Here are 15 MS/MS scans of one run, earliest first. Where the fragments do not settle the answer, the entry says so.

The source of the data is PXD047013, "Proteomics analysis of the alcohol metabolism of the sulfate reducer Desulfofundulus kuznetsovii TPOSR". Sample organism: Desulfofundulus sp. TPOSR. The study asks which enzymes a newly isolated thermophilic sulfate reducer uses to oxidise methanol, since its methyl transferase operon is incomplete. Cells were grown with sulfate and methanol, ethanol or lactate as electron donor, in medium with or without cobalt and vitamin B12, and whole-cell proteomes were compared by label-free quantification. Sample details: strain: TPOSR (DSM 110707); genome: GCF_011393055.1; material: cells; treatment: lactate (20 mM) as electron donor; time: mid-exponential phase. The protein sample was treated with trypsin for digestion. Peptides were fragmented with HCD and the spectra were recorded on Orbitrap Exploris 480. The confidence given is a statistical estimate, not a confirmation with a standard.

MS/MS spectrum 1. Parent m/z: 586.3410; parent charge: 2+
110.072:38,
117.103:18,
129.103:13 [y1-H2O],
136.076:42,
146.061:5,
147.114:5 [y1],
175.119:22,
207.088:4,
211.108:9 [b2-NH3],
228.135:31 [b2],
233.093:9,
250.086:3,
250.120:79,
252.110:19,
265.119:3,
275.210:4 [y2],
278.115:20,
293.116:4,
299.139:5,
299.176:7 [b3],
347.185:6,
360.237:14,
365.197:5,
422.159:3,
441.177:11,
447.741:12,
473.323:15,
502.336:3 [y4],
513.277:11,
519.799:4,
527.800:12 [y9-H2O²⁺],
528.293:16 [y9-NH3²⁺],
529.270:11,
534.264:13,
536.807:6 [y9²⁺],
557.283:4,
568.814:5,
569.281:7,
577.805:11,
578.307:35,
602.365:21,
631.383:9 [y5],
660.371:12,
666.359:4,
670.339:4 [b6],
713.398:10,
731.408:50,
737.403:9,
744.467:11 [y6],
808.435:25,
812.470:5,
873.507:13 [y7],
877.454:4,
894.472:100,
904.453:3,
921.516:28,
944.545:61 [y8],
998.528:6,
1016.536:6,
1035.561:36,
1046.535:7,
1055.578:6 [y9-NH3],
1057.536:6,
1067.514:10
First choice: VQAEIENLKK (prob. 0.99)
Calculated monoisotopic mass: 1170.6608 Da
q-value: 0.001
Precursor neutral mass: 1170.667 Da

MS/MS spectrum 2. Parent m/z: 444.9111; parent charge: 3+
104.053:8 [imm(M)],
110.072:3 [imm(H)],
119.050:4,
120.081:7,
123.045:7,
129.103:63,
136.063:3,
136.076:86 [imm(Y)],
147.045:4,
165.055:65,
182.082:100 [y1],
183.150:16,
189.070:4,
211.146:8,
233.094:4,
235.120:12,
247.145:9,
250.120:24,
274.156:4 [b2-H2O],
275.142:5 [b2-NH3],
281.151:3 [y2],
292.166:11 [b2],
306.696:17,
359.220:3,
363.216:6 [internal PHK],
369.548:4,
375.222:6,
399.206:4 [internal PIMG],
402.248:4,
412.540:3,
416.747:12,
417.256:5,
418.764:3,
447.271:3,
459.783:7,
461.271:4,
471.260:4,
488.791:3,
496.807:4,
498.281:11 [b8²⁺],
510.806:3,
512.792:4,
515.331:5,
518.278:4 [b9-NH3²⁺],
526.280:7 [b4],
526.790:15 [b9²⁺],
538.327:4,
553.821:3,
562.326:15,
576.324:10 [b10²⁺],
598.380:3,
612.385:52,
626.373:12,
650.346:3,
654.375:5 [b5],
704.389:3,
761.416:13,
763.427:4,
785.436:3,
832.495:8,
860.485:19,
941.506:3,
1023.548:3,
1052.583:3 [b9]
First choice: KYPHKPIMGVY (prob. 0.99)
Calculated monoisotopic mass: 1331.7060 Da
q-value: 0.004
Precursor neutral mass: 1331.711 Da

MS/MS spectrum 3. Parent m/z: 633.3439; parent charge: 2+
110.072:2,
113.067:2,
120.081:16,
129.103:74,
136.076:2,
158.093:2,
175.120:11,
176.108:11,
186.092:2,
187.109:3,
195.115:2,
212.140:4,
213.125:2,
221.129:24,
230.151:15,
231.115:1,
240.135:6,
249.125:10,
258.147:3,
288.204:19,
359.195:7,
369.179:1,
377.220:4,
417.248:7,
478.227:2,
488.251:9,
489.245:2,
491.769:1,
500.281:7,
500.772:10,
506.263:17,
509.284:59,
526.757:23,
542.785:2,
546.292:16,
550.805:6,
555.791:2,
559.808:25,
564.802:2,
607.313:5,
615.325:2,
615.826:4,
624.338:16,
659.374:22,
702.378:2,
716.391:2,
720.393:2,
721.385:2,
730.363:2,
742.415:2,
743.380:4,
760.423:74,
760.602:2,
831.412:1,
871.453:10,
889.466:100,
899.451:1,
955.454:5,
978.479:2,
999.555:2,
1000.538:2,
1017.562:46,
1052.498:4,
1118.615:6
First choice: not identified
Precursor neutral mass: 1264.673 Da

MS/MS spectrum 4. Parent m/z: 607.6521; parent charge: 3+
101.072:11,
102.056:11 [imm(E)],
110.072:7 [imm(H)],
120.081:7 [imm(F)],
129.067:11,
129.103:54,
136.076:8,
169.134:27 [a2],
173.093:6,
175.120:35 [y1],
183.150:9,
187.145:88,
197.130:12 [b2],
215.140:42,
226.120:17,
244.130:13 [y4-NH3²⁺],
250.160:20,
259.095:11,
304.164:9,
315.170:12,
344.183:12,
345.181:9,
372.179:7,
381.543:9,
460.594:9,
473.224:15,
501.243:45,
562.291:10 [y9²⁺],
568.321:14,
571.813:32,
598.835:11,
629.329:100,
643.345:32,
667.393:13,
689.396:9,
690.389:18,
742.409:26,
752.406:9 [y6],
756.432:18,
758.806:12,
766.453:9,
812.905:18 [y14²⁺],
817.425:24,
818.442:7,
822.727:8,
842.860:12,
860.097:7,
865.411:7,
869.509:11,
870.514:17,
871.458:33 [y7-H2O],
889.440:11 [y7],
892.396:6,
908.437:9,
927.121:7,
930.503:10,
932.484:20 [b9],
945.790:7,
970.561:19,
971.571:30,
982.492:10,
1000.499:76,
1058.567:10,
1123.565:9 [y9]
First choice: PVTAEVTPHHFTLTDR (prob. 0.25)
Precursor neutral mass: 1819.934 Da

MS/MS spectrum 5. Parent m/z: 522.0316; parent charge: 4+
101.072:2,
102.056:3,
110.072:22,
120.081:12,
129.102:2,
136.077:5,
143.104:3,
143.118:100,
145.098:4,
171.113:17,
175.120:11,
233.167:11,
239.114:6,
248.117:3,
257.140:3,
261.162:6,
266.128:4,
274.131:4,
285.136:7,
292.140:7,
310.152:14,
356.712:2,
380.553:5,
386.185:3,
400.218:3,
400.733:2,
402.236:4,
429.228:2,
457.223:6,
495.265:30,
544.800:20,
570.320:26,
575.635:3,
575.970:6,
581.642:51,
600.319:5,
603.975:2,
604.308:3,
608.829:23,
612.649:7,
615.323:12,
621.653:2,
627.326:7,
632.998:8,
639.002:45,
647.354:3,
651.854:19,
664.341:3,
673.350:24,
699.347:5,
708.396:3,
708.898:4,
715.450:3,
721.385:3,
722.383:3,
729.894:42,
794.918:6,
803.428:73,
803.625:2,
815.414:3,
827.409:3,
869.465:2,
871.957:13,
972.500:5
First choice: unknown
Precursor neutral mass: 2084.097 Da

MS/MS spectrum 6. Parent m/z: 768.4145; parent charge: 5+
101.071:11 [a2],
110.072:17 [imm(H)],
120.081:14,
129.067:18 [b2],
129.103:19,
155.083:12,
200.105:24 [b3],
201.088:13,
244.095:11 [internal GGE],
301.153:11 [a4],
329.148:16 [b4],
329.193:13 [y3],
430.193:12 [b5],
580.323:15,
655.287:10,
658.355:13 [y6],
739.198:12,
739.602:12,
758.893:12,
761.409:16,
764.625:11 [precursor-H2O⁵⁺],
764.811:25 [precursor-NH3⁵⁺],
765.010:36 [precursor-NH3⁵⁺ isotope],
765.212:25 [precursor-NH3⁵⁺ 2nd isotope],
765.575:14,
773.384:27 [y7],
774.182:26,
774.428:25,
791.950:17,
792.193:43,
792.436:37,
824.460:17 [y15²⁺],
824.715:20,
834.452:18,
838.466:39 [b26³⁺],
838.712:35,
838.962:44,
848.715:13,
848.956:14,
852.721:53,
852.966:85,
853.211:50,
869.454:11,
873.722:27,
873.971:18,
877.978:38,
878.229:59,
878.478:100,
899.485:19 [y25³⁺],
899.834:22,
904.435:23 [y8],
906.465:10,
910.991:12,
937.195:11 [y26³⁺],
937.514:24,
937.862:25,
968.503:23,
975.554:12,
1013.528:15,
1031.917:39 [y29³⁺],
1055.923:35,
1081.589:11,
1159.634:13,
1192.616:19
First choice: AGAETGGEAGNLIATLPARGPERPLLLVAHMDTVEPGR via the M+1 peak (prob. 0.85)
Calculated monoisotopic mass: 3836.0003 Da
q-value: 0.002
Precursor neutral mass: 3837.036 Da (M+1 peak)

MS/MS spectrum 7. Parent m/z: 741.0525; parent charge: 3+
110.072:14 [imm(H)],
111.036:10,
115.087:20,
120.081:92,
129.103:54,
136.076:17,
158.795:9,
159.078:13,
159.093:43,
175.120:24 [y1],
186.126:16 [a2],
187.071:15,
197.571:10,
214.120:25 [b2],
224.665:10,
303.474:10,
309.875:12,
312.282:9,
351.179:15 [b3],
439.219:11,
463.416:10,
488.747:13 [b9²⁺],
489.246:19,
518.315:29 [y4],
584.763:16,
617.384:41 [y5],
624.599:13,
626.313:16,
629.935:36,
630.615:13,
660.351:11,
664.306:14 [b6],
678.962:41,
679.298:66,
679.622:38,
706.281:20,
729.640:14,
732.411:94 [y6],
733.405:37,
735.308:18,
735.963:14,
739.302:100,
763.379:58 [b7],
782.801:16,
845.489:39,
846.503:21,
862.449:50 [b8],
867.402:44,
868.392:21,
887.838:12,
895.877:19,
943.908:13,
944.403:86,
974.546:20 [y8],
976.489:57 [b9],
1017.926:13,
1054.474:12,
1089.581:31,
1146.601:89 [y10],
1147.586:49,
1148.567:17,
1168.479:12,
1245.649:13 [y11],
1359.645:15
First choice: VNHPSEVVNVGDE[Methyl]VDVMVLR (prob. 0.45) or VNHPSEVVNVGDEVD[Methyl]VMVLR (prob. 0.20) or VNHPSEVVNVGD[Methyl]EVDVMVLR (prob. 0.05)
The fragments leave the site open.
Precursor neutral mass: 2220.136 Da

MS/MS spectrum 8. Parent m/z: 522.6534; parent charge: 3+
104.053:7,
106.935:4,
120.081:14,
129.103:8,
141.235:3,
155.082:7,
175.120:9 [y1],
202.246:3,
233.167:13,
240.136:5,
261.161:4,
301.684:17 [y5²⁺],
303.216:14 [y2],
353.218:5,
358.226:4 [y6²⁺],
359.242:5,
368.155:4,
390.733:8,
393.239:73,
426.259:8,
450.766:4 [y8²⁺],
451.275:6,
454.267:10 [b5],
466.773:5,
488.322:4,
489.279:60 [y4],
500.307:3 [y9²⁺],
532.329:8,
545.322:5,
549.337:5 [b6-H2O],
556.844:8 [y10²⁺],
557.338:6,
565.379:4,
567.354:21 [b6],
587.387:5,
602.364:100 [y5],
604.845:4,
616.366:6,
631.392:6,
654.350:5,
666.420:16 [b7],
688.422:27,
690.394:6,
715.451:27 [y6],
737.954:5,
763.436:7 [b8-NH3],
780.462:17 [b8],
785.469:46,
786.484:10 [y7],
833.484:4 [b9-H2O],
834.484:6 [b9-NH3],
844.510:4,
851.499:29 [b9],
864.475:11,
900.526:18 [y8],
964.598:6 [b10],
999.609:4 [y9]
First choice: T[Dehydrated]LTGVLVNAIIGEKR (prob. 0.45) or TLT[Dehydrated]GVLVNAIIGEKR (prob. 0.45)
The fragments leave the site open.
Precursor neutral mass: 1564.938 Da

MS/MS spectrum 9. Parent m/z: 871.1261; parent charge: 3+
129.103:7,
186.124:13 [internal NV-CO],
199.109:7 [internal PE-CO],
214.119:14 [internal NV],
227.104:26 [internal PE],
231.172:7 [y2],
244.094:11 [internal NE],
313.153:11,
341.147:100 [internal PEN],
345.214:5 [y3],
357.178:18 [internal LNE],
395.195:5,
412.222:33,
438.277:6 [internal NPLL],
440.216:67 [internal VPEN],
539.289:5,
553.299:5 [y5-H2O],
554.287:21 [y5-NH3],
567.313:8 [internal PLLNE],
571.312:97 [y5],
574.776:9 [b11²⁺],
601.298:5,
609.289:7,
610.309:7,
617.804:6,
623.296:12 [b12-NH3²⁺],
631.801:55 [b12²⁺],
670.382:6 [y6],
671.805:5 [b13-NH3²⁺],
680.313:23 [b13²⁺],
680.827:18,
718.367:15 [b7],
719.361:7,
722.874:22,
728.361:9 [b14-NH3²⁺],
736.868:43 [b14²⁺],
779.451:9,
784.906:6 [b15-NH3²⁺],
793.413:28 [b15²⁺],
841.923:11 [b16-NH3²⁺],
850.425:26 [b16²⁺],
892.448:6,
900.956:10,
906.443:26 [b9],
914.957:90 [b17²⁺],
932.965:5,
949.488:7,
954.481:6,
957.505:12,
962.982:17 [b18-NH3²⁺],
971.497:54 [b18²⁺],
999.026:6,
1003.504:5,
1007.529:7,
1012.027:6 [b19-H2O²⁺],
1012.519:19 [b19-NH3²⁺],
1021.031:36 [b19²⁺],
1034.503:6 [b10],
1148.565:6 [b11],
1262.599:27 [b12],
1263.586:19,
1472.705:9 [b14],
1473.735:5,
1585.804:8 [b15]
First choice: TAAHTHVSTQNNPLLNELVPENVL (prob. 0.99)
Calculated monoisotopic mass: 2610.3402 Da
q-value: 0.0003
Precursor neutral mass: 2610.356 Da

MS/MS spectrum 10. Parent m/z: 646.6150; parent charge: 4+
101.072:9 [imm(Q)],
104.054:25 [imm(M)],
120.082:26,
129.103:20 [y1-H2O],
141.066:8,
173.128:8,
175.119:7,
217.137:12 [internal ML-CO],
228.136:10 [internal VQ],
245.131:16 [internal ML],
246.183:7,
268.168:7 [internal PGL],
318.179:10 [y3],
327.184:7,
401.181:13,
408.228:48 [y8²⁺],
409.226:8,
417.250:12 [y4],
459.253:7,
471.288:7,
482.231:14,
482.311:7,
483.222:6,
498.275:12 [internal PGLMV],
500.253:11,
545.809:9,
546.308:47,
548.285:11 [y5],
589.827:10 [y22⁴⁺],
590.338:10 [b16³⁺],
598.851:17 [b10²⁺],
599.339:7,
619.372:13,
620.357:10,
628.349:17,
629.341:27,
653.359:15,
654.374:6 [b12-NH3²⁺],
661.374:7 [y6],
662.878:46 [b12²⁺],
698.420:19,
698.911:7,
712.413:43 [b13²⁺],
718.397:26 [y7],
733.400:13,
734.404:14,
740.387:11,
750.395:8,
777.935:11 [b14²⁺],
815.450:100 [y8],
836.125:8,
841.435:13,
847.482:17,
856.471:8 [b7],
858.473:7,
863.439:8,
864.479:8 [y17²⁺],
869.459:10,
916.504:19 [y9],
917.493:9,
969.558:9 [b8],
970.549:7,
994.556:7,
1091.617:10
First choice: KVEKLD[Methyl]EIVQAGVMLTPGLMVNGK (prob. 0.40) or KVE[Methyl]KLDEIVQAGVMLTPGLMVNGK (prob. 0.15) or KVEKLDE[Methyl]IVQAGVMLTPGLMVNGK (prob. 0.15) or KVEK[Methyl]LDEIVQAGVMLTPGLMVNGK (prob. 0.10)
The fragments leave the site open.
Precursor neutral mass: 2582.431 Da

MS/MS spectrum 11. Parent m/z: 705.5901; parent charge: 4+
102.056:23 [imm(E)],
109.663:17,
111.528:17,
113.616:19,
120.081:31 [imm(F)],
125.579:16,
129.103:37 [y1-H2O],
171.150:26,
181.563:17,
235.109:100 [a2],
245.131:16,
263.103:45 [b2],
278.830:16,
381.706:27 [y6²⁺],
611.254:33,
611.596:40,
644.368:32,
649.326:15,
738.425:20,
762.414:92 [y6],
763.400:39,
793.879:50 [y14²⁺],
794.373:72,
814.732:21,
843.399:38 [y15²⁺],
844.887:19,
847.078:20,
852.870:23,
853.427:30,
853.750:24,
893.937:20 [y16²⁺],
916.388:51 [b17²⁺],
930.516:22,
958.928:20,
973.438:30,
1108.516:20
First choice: DFVDKIADETVGTSGEEILPFLEEK + a potassium ion in place of a proton (+37.956 Da) (site open) (prob. 0.40)
Precursor neutral mass: 2818.331 Da

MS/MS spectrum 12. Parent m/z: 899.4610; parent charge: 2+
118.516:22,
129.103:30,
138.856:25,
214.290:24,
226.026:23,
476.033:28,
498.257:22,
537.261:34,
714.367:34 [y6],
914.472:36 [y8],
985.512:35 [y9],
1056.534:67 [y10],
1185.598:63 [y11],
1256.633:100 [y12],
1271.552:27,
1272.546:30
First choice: PETTLAEAASLAAYFSR (prob. 0.90)
Calculated monoisotopic mass: 1796.8945 Da
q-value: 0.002
Precursor neutral mass: 1796.907 Da

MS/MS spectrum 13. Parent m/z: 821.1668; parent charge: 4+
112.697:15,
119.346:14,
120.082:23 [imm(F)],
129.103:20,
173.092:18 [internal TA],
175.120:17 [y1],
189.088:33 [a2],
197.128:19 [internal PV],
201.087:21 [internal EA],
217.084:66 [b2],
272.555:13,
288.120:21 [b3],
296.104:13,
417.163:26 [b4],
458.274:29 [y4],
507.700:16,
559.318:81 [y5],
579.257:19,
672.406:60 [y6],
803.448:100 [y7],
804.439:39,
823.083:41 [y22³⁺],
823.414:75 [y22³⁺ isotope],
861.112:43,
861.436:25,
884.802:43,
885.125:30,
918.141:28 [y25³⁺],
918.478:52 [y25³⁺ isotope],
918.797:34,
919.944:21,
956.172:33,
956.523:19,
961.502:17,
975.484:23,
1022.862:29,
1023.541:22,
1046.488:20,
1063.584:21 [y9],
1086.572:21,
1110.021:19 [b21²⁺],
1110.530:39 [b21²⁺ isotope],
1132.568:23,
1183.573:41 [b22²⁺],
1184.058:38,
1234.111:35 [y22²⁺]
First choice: SEAEITALPEEIAAAKEEGIQFIMLTSPVR and a calcium ion in place of two protons (+37.947 Da), position not fixed by the fragments (prob. 0.40)
Precursor neutral mass: 3280.638 Da

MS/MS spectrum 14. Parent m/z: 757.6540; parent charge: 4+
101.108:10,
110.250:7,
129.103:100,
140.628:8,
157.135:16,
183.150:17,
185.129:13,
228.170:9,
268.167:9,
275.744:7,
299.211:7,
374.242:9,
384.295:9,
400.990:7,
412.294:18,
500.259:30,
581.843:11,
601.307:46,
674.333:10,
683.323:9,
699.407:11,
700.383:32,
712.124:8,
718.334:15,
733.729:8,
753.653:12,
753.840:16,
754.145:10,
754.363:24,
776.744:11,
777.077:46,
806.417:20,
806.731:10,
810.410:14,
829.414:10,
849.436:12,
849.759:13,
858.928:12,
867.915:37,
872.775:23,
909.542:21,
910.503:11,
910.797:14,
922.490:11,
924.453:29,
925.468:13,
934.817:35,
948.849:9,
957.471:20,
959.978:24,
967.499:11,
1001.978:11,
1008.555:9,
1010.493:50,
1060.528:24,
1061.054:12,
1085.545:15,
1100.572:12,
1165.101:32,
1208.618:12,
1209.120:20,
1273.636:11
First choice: no reliable match
Precursor neutral mass: 3026.587 Da

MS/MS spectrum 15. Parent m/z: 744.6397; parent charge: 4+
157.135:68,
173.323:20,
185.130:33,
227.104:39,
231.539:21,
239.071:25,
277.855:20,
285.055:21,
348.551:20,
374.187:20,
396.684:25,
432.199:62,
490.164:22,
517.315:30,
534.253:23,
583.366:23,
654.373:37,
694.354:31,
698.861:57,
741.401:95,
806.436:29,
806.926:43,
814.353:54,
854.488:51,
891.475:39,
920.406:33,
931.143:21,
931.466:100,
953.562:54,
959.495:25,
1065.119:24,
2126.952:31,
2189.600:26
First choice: no peptide assigned
Precursor neutral mass: 2974.530 Da